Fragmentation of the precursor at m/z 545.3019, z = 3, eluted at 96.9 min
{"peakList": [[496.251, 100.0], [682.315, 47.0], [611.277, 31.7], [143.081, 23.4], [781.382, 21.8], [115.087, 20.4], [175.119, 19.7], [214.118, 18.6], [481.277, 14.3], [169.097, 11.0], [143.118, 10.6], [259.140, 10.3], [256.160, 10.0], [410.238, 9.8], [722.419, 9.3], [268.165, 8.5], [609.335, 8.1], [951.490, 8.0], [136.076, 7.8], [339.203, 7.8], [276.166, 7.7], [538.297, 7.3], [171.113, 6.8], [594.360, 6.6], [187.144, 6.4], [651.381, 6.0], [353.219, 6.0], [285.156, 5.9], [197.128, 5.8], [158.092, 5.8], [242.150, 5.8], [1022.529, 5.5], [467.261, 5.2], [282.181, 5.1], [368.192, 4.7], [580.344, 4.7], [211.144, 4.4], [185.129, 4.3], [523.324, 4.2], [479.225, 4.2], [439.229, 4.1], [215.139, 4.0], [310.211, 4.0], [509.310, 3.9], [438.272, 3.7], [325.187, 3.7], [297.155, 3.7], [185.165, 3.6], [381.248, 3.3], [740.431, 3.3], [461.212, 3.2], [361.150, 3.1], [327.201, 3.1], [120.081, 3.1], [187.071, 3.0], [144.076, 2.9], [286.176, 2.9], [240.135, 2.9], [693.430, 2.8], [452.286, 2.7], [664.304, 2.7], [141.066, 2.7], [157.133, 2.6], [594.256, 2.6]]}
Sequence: AAAALTLAGLVADGYTR (very high)
Monoisotopic mass: 1632.8835 Da | Error: +0.2 ppm | Bonds covered: 13 of 16 | Protein match: UDP-N-acetylglucosamine 1-carboxyvinyltransferase (murA, A0A0B6AJU0) | Observed mass: 1632.884 Da | Order not shown by the fragments: L5-L7
Ion assignments: 496.251 = y4+, 682.315 = y6+, 611.277 = y5+, 143.081 = b2+, 781.382 = y7+, 115.087 = a2+, 175.119 = y1+, 214.118 = b3+, 481.277 = b6-H2O+, 143.118 = internal GL-CO, 259.140 = y2-NH3+, 722.419 = b9-H2O+, 268.165 = internal ALT-H2O, 951.490 = y9+, 136.076 = Imm-Y, 276.166 = y2+, 171.113 = internal GL, 594.360 = b7-H2O+, 187.144 = internal LT-CO, 285.156 = b4+, 197.128 = internal LT-H2O, 158.092 = y1-NH3+, 242.150 = internal LAG, 1022.529 = y10+, 185.129 = internal AL, 479.225 = y4-NH3+, 439.229 = y3+, 215.139 = internal LT, 740.431 = b9+, 327.201 = internal AAAL, 187.071 = internal AD, 286.176 = internal ALT, 664.304 = y6-H2O+, 157.133 = internal AL-CO, 594.256 = y5-NH3+

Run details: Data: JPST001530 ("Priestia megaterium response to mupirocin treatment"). Source species: Priestia megaterium NBRC 15308 = ATCC 14581. The study examines the expression of two isoleucyl-tRNA synthetase genes (ileS1, constitutive; ileS2, stress-induced and conferring mupirocin resistance) in Priestia megaterium. Cells were grown under control conditions and with mupirocin, and their proteomes were analysed. Conditions of this sample: strain: NBRC 15308 (ATCC 14581). The peptides come from proteins digested with trypsin. The peptides were measured on Q Exactive.